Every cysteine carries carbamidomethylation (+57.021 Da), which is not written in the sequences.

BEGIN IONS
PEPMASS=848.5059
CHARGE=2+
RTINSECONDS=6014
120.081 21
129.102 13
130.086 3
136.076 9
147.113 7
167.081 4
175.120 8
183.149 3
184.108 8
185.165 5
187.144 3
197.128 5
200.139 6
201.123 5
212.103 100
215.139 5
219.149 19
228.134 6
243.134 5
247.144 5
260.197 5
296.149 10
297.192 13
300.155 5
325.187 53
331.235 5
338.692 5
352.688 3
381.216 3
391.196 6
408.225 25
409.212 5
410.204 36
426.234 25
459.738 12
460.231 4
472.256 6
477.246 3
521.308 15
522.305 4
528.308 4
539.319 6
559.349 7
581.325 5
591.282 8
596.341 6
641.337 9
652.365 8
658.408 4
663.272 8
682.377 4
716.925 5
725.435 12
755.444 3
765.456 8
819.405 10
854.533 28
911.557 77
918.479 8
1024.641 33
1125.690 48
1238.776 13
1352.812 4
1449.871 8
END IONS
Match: FVPNITIGPVVVEAIK (confident)
Modified residues: none
Chemical formula: C81H134N18O21
Mass error: +0.1 ppm
Bonds covered: 12 of 15
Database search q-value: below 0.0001
Protein match: Ribulose-phosphate 3-epimerase (rpe, Q1CYV1)
Residues: 44-59
Peak annotations: {"y9": 911.56, "int(PNI)": 325.19, "y11": 1125.69, "y10": 1024.64, "y8": 854.53, "int(PNIT)": 426.23, "immonium F": 120.08, "a2": 219.15, "y12": 1238.78, "y1-H2O": 129.10, "y14^2": 725.44, "y14": 1449.87, "y5": 559.35, "y1": 147.11, "int(PNITIG)": 596.34, "int(PNITI)": 539.32, "y14-NH3^2": 716.93, "int(VEA)": 300.16, "y2": 260.20, "b2": 247.14, "y3": 331.24, "y13": 1352.81, "y6": 658.41, "y1-NH3": 130.09}

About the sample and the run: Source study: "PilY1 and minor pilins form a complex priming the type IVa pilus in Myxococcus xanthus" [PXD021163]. Taxonomy: Myxococcus xanthus DK 1622. Experimental condition: strain: DK1622 derivative. Proteins were subjected to digestion with trypsin. Instrument = Q Exactive.